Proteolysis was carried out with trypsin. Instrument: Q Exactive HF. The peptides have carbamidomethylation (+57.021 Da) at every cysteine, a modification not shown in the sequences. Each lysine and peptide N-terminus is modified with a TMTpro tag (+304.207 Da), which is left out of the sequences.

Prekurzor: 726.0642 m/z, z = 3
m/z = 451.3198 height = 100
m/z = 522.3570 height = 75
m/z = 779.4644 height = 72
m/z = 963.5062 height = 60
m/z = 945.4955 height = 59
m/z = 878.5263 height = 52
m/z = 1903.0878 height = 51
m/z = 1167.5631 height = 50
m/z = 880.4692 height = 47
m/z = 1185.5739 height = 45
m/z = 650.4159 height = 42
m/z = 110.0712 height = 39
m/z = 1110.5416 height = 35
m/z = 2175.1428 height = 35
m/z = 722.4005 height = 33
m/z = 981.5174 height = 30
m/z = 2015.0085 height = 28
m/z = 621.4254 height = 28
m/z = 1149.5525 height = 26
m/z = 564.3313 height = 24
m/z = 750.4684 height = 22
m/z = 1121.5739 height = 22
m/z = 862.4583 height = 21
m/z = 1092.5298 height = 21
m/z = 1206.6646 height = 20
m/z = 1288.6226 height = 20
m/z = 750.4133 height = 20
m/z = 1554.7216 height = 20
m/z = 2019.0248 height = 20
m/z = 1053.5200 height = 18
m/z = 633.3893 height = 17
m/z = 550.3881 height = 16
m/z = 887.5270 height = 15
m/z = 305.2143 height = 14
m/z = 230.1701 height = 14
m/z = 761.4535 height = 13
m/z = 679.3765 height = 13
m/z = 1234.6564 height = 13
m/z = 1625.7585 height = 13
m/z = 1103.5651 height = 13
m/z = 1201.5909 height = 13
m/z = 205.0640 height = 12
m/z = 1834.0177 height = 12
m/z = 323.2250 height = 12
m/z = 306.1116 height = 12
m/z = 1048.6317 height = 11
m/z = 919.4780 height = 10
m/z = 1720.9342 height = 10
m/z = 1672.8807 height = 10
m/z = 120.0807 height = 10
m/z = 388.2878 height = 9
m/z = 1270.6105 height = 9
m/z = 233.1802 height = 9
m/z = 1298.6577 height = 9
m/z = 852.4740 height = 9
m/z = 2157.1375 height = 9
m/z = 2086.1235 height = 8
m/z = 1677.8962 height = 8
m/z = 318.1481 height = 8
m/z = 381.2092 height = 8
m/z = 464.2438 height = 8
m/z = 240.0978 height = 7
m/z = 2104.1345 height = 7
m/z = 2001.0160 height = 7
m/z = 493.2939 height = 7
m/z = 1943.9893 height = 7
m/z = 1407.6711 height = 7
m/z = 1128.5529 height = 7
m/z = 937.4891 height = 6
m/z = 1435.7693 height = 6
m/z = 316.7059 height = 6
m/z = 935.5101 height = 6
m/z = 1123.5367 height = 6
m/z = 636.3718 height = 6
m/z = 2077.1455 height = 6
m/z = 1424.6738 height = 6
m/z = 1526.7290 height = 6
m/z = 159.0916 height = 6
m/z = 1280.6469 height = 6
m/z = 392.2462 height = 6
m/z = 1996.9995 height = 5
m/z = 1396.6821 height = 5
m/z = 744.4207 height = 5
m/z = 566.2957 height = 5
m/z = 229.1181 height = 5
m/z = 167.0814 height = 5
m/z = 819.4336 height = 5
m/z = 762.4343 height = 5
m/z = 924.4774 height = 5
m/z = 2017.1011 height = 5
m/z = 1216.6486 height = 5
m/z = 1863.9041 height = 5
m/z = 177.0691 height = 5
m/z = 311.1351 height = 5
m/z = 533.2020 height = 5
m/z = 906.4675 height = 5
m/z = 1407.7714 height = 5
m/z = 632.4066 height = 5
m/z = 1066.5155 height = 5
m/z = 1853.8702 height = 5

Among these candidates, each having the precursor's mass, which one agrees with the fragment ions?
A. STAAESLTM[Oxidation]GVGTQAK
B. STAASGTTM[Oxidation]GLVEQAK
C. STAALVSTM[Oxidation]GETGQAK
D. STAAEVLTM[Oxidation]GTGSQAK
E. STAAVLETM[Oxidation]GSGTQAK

B, sequence STAASGTTM[Oxidation]GLVEQAK. Totals of matched b and y ions: 6 for A, 15 for B, 6 for C, 6 for D and 6 for E.

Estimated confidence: 99%
What each peak is:
* 177.0691 = internal M[Oxidation]G-CO
* 205.0640 = internal M[Oxidation]G
* 229.1181 = internal VE
* 305.2143 = intact tag
* 306.1116 = internal TM[Oxidation]G
* 318.1481 = internal M[Oxidation]GL
* 392.2462 = b1
* 451.3198 = y1
* 493.2939 = b2
* 522.3570 = y2
* 564.3313 = b3
* 632.4066 = y3-H2O
* 633.3893 = y3-NH3
* 650.4159 = y3
* 722.4005 = b5
* 761.4535 = y4-H2O
* 762.4343 = y4-NH3
* 779.4644 = y4
* 852.4740 = a7
* 862.4583 = b7-H2O
* 878.5263 = y5
* 880.4692 = b7
* 963.5062 = b8-H2O
* 981.5174 = b8
* 1048.6317 = y7
* 1110.5416 = b9-H2O
* 1121.5739 = b10-CH4SO
* 1128.5529 = b9
* 1167.5631 = b10-H2O
* 1185.5739 = b10
* 1234.6564 = b11-CH4SO
* 1280.6469 = b11-H2O
* 1298.6577 = b11
* 1720.9342 = y15-CH4SO